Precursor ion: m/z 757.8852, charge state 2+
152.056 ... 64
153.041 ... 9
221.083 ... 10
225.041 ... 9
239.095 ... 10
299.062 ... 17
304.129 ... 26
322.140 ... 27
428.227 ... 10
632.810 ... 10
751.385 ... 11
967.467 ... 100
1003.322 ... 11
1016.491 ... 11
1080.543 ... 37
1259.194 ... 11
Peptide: ASYLISEFFAGGPR [90%]
Theoretical neutral mass: 1513.7565 Da
Precursor error: -0.4 ppm
Share of listed intensity explained: 54%
Bonds covered: 4 of 13
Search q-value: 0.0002
From protein: Uncharacterized protein (CELE_K03B8.6, Q21182)
Position in protein: 172-185
Organism: Caenorhabditis elegans
Neutral mass: 1513.756 Da
Peak assignments:
y7+	751.385
y9+	967.467
y10+	1080.543
b3+	322.140
b3-H2O+	304.129

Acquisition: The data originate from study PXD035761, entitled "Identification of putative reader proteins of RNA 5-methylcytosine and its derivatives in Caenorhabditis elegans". The specimen is from Caenorhabditis elegans. Sample details: material: whole worm lysate, RNA bait pulldown; time: gravid adult; medium: NGM plates with E. coli HB101. Cleaved with trypsin. Run on Q Exactive. Multiply charged fragments may be listed at their singly charged m/z, since the data were charge-deconvoluted.